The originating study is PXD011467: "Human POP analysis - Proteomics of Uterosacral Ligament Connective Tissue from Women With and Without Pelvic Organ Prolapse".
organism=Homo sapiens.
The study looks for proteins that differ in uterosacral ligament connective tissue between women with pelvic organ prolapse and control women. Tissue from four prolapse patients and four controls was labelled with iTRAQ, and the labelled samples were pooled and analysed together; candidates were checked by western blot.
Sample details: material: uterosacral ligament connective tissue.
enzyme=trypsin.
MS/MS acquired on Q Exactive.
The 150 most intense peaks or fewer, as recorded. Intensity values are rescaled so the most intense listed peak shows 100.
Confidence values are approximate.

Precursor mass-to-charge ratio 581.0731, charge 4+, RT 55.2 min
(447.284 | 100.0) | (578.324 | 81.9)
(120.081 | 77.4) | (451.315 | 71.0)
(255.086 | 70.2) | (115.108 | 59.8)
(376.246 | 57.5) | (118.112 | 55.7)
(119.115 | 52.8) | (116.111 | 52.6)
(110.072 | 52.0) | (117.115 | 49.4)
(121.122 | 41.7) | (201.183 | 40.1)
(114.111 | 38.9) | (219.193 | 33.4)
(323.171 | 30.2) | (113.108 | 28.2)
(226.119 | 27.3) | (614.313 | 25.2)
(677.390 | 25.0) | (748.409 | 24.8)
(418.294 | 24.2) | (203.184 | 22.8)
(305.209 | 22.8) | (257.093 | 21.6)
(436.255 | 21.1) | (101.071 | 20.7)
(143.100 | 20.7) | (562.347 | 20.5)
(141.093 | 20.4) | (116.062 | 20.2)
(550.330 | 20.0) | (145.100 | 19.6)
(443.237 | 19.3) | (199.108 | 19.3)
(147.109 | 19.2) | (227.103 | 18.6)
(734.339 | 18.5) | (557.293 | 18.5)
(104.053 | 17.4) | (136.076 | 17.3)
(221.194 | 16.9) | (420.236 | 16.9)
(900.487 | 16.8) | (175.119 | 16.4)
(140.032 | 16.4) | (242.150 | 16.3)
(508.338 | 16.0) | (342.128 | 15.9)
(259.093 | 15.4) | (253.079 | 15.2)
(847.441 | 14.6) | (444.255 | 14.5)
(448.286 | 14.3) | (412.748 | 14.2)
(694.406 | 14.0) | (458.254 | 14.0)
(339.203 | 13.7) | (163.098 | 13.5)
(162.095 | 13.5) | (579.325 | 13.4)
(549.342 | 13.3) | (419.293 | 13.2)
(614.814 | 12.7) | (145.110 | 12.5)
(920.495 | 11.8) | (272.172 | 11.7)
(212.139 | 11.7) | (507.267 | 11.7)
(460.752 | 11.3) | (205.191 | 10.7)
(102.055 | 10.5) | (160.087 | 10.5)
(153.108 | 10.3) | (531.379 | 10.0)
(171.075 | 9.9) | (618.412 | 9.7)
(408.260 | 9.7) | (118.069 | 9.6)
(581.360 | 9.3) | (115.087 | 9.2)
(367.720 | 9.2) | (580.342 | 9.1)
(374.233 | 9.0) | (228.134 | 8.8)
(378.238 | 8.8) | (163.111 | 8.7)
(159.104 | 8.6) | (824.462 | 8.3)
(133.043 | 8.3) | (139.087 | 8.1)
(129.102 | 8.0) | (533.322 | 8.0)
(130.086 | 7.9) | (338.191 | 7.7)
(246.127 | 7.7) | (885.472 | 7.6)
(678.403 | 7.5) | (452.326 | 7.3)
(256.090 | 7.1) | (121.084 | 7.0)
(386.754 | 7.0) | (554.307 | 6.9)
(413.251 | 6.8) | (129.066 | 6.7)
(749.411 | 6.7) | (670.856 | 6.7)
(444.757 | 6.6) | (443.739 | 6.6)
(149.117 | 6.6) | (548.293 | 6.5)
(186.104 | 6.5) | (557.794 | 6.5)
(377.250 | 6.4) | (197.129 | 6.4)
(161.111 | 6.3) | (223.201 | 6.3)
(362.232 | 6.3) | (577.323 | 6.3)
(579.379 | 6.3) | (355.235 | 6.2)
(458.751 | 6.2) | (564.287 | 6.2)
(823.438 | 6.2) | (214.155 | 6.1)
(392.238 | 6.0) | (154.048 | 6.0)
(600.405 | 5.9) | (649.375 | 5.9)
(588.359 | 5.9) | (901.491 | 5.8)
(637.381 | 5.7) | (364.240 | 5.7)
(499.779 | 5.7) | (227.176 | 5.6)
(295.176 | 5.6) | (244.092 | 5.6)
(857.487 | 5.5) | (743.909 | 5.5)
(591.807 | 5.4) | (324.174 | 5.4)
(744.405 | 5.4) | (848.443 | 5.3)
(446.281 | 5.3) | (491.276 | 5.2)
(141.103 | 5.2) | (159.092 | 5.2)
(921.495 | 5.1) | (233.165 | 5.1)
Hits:
- [+304.2054]-AAMPPQIIQFPEDQK[+304.2054] 99%
Mods: an iTRAQ 8-plex tag on the N-terminus and an iTRAQ 8-plex tag on K15 | Calculated monoisotopic mass: 2320.2711 Da | Error: -3.3 ppm | Share of listed intensity explained: 42% | Backbone bonds with an ion: 9 of 14 | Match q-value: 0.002 | Protein: Myosin light chain kinase, smooth muscle (MYLK, Q15746) | Taxon: Homo sapiens | Neutral mass: 2320.263 Da
Matched peaks: 101.071 -> imm Q; 102.055 -> imm E; 104.053 -> imm M; 113.108 -> reporter; 114.111 -> reporter; 115.108 -> reporter; 116.111 -> reporter; 117.115 -> reporter; 118.112 -> reporter; 119.115 -> reporter; 121.122 -> reporter; 305.209 -> cleaved tag; 323.171 -> int. PPQ; 324.174 -> int. PPQ M+1; 339.203 -> int. PQI; 342.128 -> int. PED; 355.235 -> int. QII; 376.246 -> b1; 377.250 -> b1 M+1; 436.255 -> int. PPQI; 447.284 -> b2; 448.286 -> b2 M+1; 451.315 -> y1; 460.752 -> y5 2+; 550.330 -> a3; 562.347 -> y2-NH3; 578.324 -> b3; 579.325 -> b3 M+1; 579.379 -> y2; 580.342 -> int. PQIIQ; 677.390 -> int. PPQIIQ; 694.406 -> y3; 823.438 -> y4; 900.487 -> b6; 901.491 -> b6 M+1; 920.495 -> y5; 921.495 -> y5 M+1